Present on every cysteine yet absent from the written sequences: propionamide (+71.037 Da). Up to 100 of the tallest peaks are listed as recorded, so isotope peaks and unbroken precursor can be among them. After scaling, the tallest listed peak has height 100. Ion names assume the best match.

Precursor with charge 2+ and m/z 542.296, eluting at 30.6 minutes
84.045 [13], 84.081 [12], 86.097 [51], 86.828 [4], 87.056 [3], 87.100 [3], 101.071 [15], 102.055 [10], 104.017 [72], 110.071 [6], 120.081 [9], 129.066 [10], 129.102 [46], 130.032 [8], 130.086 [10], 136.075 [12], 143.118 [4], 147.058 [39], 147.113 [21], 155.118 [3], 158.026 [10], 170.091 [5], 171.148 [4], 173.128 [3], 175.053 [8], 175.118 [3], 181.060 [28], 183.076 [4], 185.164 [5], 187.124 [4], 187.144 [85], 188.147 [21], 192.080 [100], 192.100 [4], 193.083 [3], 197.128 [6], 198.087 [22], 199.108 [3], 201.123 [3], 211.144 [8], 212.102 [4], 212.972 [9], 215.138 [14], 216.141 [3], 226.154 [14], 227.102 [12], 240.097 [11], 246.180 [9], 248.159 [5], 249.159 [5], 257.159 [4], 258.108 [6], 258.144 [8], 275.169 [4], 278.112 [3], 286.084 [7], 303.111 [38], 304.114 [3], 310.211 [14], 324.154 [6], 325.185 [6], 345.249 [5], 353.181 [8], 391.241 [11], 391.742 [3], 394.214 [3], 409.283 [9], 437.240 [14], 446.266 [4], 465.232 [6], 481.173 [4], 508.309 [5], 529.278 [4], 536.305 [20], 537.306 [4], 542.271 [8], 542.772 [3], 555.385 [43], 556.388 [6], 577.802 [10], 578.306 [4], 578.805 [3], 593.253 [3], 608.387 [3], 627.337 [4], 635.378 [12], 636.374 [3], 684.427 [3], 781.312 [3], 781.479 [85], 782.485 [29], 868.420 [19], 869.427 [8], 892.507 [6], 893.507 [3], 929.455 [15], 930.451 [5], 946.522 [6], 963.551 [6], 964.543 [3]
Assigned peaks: 84.045 -> imm. E-H2O, 84.081 -> imm. K-NH3, 86.097 -> imm. L/I, 87.100 -> imm. L/I isotope, 101.071 -> imm. Q, 102.055 -> imm. E, 129.102 -> y1-H2O, 130.086 -> y1-NH3, 147.058 -> a1, 147.113 -> y1, 246.180 -> y2, 286.084 -> b2-NH3, 303.111 -> b2, 304.114 -> b2 isotope, 310.211 -> int PLV, 324.154 -> int PEP, 345.249 -> y3, 391.241 -> y7++, 391.742 -> y7++ isotope, 437.240 -> int PEPL, 446.266 -> y8-H2O++, 536.305 -> int PEPLV, 537.306 -> int PEPLV isotope, 555.385 -> y5, 556.388 -> y5 isotope, 635.378 -> int PEPLVV, 684.427 -> y6, 781.479 -> y7, 782.485 -> y7 isotope, 892.507 -> y8-NH3, 893.507 -> y8-NH3 isotope
Suggested sequence: CQPEPLVVK (near certain)
Modified residues: only the fixed ones
Protein: Methanethiol oxidase (SELENBP1, Q2KJ32)
Position in protein: 371-379
Taxon: Bos taurus
Precursor neutral mass: 1082.577 Da

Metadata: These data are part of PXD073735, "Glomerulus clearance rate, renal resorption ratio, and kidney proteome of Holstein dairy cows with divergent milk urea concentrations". Sample source (organism): Bos taurus. The study asks why Holstein dairy cows with high milk urea concentrations have lower renal clearance of urea, uric acid and creatinine. It compares renal clearance and the kidney cortex and medulla proteome of 9 high-milk-urea cows with 9 low-milk-urea cows kept on the same diet. Recorded for this sample: strain: German Holstein; material: kidney cortex and medulla; medium: total mixed ration, 15% crude protein. Proteolysis was carried out with trypsin. Mass spectrometer: Q Exactive HF.